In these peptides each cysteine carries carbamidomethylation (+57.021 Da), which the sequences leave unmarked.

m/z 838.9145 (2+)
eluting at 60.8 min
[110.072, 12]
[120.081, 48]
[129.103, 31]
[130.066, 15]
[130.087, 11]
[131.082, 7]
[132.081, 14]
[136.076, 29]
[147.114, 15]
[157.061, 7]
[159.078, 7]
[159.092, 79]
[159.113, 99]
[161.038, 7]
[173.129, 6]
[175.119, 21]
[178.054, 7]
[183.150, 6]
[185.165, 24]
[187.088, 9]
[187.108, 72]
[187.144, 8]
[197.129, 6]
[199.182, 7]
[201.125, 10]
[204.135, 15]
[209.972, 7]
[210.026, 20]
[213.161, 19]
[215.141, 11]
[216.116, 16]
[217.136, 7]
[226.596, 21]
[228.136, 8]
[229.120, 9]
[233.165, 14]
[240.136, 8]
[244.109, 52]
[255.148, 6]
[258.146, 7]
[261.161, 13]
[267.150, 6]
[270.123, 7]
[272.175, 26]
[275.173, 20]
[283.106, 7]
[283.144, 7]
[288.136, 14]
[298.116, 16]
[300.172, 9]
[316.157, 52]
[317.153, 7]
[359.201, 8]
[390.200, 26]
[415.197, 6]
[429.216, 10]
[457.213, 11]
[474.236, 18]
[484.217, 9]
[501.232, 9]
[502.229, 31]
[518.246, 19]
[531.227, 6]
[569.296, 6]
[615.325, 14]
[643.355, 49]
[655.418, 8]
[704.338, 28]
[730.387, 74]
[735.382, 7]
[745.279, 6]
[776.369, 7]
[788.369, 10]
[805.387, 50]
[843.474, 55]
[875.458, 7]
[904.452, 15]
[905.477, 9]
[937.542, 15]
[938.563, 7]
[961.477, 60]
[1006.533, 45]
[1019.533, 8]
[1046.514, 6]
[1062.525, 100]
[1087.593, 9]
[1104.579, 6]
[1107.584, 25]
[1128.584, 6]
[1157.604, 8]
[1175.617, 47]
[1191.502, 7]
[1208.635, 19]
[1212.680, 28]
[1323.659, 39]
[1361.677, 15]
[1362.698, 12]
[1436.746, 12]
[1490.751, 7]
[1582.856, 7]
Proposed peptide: SVEWLTGVTWQDAGK
Assignment confidence: very strong
PTMs: none; Monoisotopic mass: 1675.8206 Da; Mass error: -3.7 ppm; Matched intensity: 39%; Precursor neutral mass: 1675.814 Da
Ions assigned:
y1-H2O+	129.103
y1-NH3+	130.087
y1+	147.114
immonium W	159.092
a2+	159.113
b2+	187.108
y2+	204.135
y3-NH3+	258.146
y3+	275.173
y4+	390.200
VEW internal	415.197
EWL internal	429.216
a4+	474.236
b4-H2O+	484.217
y5-NH3+	501.232
b4+	502.229
y6+	704.338
y7+	805.387
y8+	904.452
y9+	961.477
y10+	1062.525
y11-H2O+	1157.604
y11+	1175.617

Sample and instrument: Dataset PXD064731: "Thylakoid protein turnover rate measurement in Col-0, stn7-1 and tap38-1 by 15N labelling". Taxonomy: Arabidopsis thaliana. Experimental condition: strain: Col-0; genotype: wild type; treatment: 15N metabolic labelling. Proteolysis: trypsin. MS/MS on Orbitrap Exploris 240, fragmentation by HCD.